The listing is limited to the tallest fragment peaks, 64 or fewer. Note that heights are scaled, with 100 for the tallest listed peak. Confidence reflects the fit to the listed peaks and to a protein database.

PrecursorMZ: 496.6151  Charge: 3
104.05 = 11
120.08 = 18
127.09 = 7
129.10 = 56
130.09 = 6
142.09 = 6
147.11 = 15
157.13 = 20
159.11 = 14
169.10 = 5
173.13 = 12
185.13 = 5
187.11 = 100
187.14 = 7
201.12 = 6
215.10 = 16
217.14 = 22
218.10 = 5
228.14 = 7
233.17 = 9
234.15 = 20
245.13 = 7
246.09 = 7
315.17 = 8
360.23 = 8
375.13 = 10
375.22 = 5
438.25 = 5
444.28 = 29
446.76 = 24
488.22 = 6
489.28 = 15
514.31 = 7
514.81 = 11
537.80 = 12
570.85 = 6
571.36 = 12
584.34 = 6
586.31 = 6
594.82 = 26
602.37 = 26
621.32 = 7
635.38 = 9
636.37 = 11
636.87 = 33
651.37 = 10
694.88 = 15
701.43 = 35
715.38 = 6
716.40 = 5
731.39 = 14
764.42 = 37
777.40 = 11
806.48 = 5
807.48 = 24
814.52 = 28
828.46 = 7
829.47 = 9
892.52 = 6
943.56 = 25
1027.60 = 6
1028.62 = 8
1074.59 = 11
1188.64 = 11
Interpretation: VSINMEIVIEKGR
Reliability: near certain, 99%
Lower-ranked matches: none in contention
Chemical formula: C64H114N18O20S
Bonds covered: 10 of 12
Protein's organism: Cellulophaga lytica
Neutral mass: 1486.823 Da
Annotation: {"360.23": "y3", "489.28": "y4", "602.37": "y5", "701.43": "y6", "814.52": "y7", "943.56": "y8", "1074.59": "y9", "537.80": "y9++", "1188.64": "y10", "594.82": "y10++", "651.37": "y11++", "694.88": "y12++", "187.11": "b2", "586.31": "y10-NH3++", "169.10": "b2-H2O", "159.11": "a2", "315.17": "internal-SIN", "375.13": "internal-NME", "488.22": "internal-INME", "104.05": "imm M"}

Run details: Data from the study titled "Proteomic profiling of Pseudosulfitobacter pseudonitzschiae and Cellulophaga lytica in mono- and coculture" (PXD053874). Species in the dataset: Cellulophaga lytica and Pseudosulfitobacter pseudonitzschiae. Recorded for this sample: material: cells from agar colonies; medium: RMAR agar (1.2% agar). Digestion was done with trypsin. Mass spectrometer Orbitrap Exploris 480, fragmentation HCD.